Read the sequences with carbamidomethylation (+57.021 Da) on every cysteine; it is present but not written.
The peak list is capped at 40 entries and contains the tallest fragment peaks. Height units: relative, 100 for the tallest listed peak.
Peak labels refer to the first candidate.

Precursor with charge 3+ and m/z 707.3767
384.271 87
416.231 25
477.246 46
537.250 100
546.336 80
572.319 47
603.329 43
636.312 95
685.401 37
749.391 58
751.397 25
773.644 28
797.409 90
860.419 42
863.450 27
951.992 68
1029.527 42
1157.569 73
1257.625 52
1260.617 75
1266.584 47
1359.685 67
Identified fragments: [(537.250, "y5"), (572.319, "y6-CH4SO"), (636.312, "y6"), (685.401, "b7"), (749.391, "y7"), (797.409, "b8-NH3"), (1157.569, "b11")]
Best hit: DAGVTIKEVDEVLLVGGM(ox)TR as its M+2 isotope
P(correct): 90%
Modified residues: oxidation on M18
Share of listed intensity explained: 40%
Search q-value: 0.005
Precursor neutral mass: 2119.108 Da (M+2 peak)
Order not fixed by the main ion series: D1-K7, E8-E11, V12-L13, G16-R20

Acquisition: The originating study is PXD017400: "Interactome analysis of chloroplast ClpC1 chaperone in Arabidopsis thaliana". Sample: Arabidopsis thaliana. The sample: material: rosette leaf, StrepTactin affinity eluate. Digestion protease: trypsin. What were the spectra measured on? Q Exactive.